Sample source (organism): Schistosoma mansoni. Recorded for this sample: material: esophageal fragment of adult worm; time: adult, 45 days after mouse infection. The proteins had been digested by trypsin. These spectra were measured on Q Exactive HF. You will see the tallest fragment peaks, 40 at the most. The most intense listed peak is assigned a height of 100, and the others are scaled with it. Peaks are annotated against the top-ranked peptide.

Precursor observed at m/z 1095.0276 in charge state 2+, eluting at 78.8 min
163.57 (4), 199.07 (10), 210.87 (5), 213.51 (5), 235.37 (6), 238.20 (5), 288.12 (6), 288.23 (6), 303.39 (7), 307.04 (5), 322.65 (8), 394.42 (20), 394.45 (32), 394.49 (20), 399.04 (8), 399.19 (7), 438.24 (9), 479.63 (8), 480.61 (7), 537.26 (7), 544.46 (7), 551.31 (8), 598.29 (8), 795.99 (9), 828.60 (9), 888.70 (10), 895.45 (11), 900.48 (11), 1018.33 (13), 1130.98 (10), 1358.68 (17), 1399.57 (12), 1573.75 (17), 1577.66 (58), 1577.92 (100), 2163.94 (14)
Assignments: 438.24 is y4+; 551.31 is y5+ +L; 900.48 is y8+ +TTF; 1358.68 is y12+; 199.07 is b2-H2O+; 399.19 is b4-H2O+
Call: ESLSEADVDTLETTFLYGAK [uncertain, 60%]